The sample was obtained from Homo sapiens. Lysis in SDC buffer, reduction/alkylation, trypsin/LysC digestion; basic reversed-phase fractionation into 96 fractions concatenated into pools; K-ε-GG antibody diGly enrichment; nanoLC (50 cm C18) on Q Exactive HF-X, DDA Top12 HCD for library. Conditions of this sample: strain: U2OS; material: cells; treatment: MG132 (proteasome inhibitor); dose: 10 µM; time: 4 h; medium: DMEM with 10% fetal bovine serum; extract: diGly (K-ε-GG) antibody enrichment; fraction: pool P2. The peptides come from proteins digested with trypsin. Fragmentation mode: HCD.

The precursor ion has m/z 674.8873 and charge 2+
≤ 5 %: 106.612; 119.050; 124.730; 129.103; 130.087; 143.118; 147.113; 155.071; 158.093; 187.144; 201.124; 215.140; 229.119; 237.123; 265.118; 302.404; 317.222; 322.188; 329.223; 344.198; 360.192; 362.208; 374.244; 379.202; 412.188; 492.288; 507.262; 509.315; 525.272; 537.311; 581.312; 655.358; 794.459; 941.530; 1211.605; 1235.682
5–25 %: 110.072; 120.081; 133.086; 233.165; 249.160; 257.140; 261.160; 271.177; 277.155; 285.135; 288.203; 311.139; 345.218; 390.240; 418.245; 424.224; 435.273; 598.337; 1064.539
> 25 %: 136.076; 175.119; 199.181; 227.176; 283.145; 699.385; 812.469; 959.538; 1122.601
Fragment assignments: a2+ at 199.18, immonium Y at 136.08, b2+ at 227.18, y8+ at 1122.60, y6+ at 812.47, y7+ at 959.54, y5+ at 699.39, int. YF-CO at 283.15, y1+ at 175.12, int. YF at 311.14, immonium F at 120.08, y4+ at 598.34, b3+ at 390.24, int. LYF at 424.22, y3+ at 435.27, int. LY at 277.16, int. FL at 261.16, int. LY-CO at 249.16, int. FL-CO at 233.17, y2-NH3+ at 271.18, y2+ at 288.20, y3-NH3+ at 418.25, int. LT-CO at 187.14, int. TY at 265.12, y9+ at 1235.68, int. TYF at 412.19, int. LT at 215.14, int. YFLT at 525.27, y6-H2O+ at 794.46, a4+ at 509.32, y1-NH3+ at 158.09, y7-H2O+ at 941.53, int. FLT at 362.21, int. FLT-H2O at 344.20, b4+ at 537.31, y4-NH3+ at 581.31, int. TY-CO at 237.12
Best candidate: LLYFLTYFIR 0.99
Calculated monoisotopic mass: 1347.7591 Da
Precursor error: +0.7 ppm
Share of listed intensity explained: 87%
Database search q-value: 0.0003
Neutral mass: 1347.760 Da
Order not fixed by the main ion series: none